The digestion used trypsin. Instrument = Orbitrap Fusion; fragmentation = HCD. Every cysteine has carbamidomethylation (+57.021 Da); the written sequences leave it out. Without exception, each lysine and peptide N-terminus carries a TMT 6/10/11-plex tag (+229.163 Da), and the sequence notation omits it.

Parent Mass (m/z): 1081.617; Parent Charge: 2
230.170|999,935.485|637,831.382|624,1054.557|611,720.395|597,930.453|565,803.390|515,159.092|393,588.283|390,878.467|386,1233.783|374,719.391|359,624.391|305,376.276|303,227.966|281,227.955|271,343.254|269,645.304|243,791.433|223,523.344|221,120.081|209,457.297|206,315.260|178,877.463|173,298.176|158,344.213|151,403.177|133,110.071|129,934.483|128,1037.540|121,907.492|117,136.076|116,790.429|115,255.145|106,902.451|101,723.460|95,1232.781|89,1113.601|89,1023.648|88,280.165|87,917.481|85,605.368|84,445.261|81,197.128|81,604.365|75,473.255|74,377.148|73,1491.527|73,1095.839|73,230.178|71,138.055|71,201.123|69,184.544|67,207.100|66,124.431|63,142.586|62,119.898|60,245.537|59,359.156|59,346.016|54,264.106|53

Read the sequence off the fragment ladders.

Precursor: m/z 1081.617; charge: 2+; neutral mass: 2161.219 Da.

y ladder as read from the C-terminus, with water plus a proton (19.018) as the base:
y1 376.276: +357.258 = K(+229.16)
y2 523.344: +147.068 = F
y3 624.391: +101.047 = T
y4 723.460: +99.069 = V
y ion 1232.781: +509.321 = an unresolved gap
From the last y ion to the whole peptide (MH+): 929.45 = an unresolved gap

The b-ion series, read from the N-terminus, with a start of 1.007 (one proton):
b1 344.213: +343.206 = N with the terminal +229.16
b2 473.255: +129.042 = E
b3 588.283: +115.028 = D
b4 645.304: +57.021 = G
b5 831.382: +186.078 = W
b6 930.453: +99.071 = V

Partial sequence: NEDGWV(509.321 Da)VTFK.

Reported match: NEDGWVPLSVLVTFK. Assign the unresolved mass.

The gap of 509.321 is PLSVL, calculated 509.321.
The peptide's calculated mass is 2161.219 Da.

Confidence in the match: almost certain, 99%
Fragment annotation: immonium F (120.081), immonium W (159.092), intact tag (230.170), PLS-H2O internal (280.165), PLS internal (298.176), b1 (344.213), y1 (376.276), a2 (445.261), b2 (473.255), y2 (523.344), b3 (588.283), y3 (624.391), b4 (645.304), y4 (723.460), a5 (803.390), b5 (831.382), a6 (902.451), b6 (930.453), y9 (1232.781)